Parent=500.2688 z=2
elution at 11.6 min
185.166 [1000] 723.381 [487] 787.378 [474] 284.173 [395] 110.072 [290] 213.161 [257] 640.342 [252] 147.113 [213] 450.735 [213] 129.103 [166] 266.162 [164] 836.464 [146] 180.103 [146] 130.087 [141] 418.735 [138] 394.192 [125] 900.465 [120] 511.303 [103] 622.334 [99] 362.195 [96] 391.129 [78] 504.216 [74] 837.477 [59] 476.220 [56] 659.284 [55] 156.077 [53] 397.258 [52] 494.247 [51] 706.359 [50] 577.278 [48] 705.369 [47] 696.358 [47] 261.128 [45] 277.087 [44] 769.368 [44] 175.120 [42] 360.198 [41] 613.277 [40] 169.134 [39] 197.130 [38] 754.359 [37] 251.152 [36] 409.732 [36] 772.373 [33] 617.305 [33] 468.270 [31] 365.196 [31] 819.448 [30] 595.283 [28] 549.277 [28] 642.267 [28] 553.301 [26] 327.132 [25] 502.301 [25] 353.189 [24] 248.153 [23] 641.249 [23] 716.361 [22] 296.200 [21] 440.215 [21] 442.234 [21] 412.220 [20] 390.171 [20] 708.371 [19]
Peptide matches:
1. VLM[Oxidation]ENIHK | 99%
Formula: C43H74N12O13S; Precursor error: +1.1 ppm; Share of listed intensity explained: 81%; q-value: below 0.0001
Fragment assignments: 185.166 -> a2, 723.381 -> y6-CH4SO, 787.378 -> y6, 284.173 -> y2, 110.072 -> imm H, 213.161 -> b2, 640.342 -> y5, 147.113 -> y1, 450.735 -> y7++, 129.103 -> y1-H2O, 266.162 -> y2-H2O, 836.464 -> y7-CH4SO, 130.087 -> y1-NH3, 418.735 -> y7-CH4SO++, 394.192 -> y6++, 900.465 -> y7, 511.303 -> y4, 622.334 -> y5-H2O, 362.195 -> y6-CH4SO++, 391.129 -> int M[Oxidation]EN, 504.216 -> int LM[Oxidation]EN, 397.258 -> y3, 261.128 -> int LM[Oxidation], 277.087 -> int M[Oxidation]E, 769.368 -> y6-H2O, 360.198 -> b3, 251.152 -> int IH, 468.270 -> precursor-CH4SO++, 365.196 -> int NIH, 716.361 -> b6, 296.200 -> b3-CH4SO, 390.171 -> int LM[Oxidation]E

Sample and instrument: Digestion was done with trypsin. Ion dissociation was performed by HCD.